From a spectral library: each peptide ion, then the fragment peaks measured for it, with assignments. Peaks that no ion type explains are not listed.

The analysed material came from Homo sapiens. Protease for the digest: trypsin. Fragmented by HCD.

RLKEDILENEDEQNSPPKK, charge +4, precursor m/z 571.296
-----
101.072 <0.354> <imm Q>
102.056 <0.698> <imm E>
112.088 <0.103> <imm R-17>
127.087 <0.658> <b2-17^2>
129.103 <1.000> <y1-18>
130.087 <0.256> <y1-17>
147.113 <0.292> <y1>
270.193 <0.096> <b2>
275.208 <0.079> <y2>
321.683 <0.175> <b5^2>
323.209 <0.361> <int. PPK>
359.120 <0.075> <int. NED>
372.261 <0.312> <y3>
378.226 <0.156> <b6^2>
398.291 <0.085> <b3>
451.303 <0.106> <y4-18>
469.315 <0.909> <y4>
499.289 <0.089> <b8^2>
527.334 <0.077> <b4>
547.799 <0.087> <b9-17^2>
556.341 <0.189> <y5>
620.831 <0.112> <b10^2>
625.338 <0.077> <b5-17>
642.359 <0.562> <b5>
653.363 <0.116> <y6-17>
670.388 <0.159> <y6>
678.346 <0.250> <b11^2>
742.871 <0.099> <b12^2>
755.446 <0.275> <b6>
781.425 <0.146> <y7-17>
997.582 <0.122> <b8>
1042.519 <0.067> <y9>
-----
ID confidence: 0.99

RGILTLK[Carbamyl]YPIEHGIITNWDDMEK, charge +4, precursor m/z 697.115
-----
197.128 <0.077> <int. LT-18>
215.139 <0.112> <int. LT>
225.123 <0.042> <int. IE-18>
243.134 <0.043> <int. IE>
258.145 <0.100> <y2-18>
276.154 <0.073> <y2>
299.218 <0.038> <a3>
327.212 <0.050> <b3>
340.187 <0.038> <int. PIE>
404.260 <0.046> <b7-18^2>
407.194 <0.134> <y3>
412.301 <0.050> <a4>
413.268 <0.047> <b7^2>
440.298 <0.162> <b4>
513.351 <0.063> <a5>
522.223 <0.169> <y4>
523.336 <0.222> <b5-18>
541.345 <0.352> <b5>
626.433 <0.134> <a6>
636.427 <0.066> <b6-18>
637.248 <0.157> <y5>
654.429 <0.509> <b6>
692.602 <0.033> <precursor-18^4>
729.835 <0.126> <y12^2>
794.353 <0.073> <y13^2>
807.514 <0.045> <b7-18>
808.503 <0.324> <b7-17>
823.325 <0.147> <y6>
825.535 <0.348> <b7>
850.892 <0.065> <y14^2>
890.423 <0.058> <y15-18^2>
890.910 <0.097> <y15-17^2>
899.426 <1.000> <y15^2>
937.359 <0.106> <y7>
960.593 <0.042> <a8>
971.564 <0.042> <b8-17>
980.958 <0.441> <y16^2>
988.604 <0.066> <b8>
1038.413 <0.166> <y8>
1057.982 <0.049> <y17-17^2>
1058.487 <0.070> <y17-17^2 M+1>
1458.666 <0.060> <y12>
-----
ID confidence: 0.99